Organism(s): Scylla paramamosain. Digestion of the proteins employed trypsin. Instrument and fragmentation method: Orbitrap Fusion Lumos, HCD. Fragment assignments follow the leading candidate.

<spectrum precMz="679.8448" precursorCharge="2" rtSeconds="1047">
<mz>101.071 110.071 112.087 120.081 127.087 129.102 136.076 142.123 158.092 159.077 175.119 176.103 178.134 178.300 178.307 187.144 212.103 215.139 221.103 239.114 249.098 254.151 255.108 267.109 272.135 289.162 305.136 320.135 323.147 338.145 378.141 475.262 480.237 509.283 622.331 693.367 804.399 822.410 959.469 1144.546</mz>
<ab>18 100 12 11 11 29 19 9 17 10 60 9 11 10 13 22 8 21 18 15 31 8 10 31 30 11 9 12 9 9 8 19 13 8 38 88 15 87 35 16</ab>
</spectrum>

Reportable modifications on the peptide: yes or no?
Modifications to report: none.

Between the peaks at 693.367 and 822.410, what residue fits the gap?
Taking the difference yields 129.043, in agreement with glutamate (E), residue mass 129.043.

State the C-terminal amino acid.
It is arginine (R).

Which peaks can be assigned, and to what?
101.071: immonium Q, 110.071: immonium H, 112.087: immonium R-NH3, 120.081: immonium F, 158.092: y1-NH3, 159.077: int(TG), 175.119: y1, 187.144: a2, 215.139: b2, 239.114: int(HE-CO), 249.098: int(HE-H2O), 254.151: b3-H2O, 267.109: int(HE), 272.135: y2-NH3, 289.162: y2, 320.135: int(HEA-H2O), 323.147: int(GQH), 338.145: int(HEA), 475.262: y4, 480.237: y8^2+, 622.331: y5, 693.367: y6, 804.399: y7-H2O, 822.410: y7, 959.469: y8, 1144.546: y10

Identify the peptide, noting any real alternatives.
{"ITGQHEAFSVNR": 0.99}

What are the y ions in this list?
y1, y2, y4, y5, y6, y7, y8 and y10.